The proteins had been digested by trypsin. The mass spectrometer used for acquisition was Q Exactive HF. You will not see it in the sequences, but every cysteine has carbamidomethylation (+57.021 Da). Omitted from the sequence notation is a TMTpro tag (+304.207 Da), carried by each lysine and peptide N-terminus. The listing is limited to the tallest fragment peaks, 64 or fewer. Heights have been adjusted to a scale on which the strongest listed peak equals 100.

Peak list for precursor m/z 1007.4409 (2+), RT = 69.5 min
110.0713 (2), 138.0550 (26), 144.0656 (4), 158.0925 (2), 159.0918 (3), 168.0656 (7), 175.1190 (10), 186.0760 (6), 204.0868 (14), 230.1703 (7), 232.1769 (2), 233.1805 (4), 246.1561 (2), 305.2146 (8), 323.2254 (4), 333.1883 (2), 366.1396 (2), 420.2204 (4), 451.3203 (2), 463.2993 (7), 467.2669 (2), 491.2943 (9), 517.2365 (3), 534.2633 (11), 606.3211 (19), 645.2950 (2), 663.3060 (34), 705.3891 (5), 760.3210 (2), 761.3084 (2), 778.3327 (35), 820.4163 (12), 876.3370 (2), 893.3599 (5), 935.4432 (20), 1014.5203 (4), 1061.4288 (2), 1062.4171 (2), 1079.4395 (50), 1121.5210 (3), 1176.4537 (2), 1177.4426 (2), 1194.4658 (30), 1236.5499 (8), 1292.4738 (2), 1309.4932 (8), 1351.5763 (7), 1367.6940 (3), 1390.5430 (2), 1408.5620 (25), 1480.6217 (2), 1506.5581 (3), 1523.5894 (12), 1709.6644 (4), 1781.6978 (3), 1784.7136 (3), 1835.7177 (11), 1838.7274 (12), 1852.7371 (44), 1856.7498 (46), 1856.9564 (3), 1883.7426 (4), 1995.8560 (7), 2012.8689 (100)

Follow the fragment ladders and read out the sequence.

Neutral precursor mass: 2012.867 Da, from m/z 1007.4409 at charge 2+.

For the y series, read from the C-terminus and start from water plus a proton (19.018):
y1 175.1190: +156.1012 = R
y2 246.1561: +71.0371 = A
y3 333.1883: +87.0322 = S
y4 420.2204: +87.0321 = S
y5 534.2633: +114.0429 = N
y6 663.3060: +129.0427 = E
y7 778.3327: +115.0267 = tentatively D
y8 893.3599: +115.0272 = D
y9 1079.4395: +186.0796 = W
y10 1194.4658: +115.0263 = D
y11 1309.4932: +115.0274 = D
y12 1408.5620: +99.0688 = V
y13 1523.5894: +115.0274 = D
Delta mass, final y ion to intact peptide (MH+): 490.29 = W with the terminal +304.21

The b ladder begins at 1.007 (a proton) and is read from the N-terminus:
b1 491.2943: +490.2870 = W with the terminal +304.21
b2 606.3211: +115.0268 = D
b3 705.3891: +99.0680 = V
b4 820.4163: +115.0272 = D
b5 935.4432: +115.0269 = D
b6 1121.5210: +186.0778 = W
b7 1236.5499: +115.0289 = D
b8 1351.5763: +115.0264 = tentatively D
b9 1480.6217: +129.0454 = E

These singly charged ions give only part of the sequence: WDVDDWD[115.0264]ENSSAR.

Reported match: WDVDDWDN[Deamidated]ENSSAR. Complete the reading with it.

Gap 115.0264 -> N[Deamidated] (115.027)
Whole peptide: calculated 2012.867 Da, measured 2012.867.

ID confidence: firm, 99%
Explained peaks: 1079.4395 y9, 778.3327 y7, 663.3060 y6, 1194.4658 y10, 1408.5620 y12, 935.4432 b5, 606.3211 b2, 1523.5894 y13, 820.4163 b4, 534.2633 y5, 175.1190 y1, 491.2943 b1, 1236.5499 b7, 305.2146 whole tag, 1309.4932 y11, 1351.5763 b8, 463.2993 a1, 893.3599 y8, 705.3891 b3, 420.2204 y4, 1121.5210 b6, 159.0918 immonium W, 517.2365 y5-NH3, 1506.5581 y13-NH3, 1390.5430 y12-H2O, 1480.6217 b9, 1177.4426 y10-NH3, 158.0925 y1-NH3, 1061.4288 y9-H2O, 333.1883 y3, 645.2950 y6-H2O, 761.3084 y7-NH3, 760.3210 y7-H2O, 1292.4738 y11-NH3, 876.3370 y8-NH3, 1176.4537 y10-H2O, 246.1561 y2, 1062.4171 y9-NH3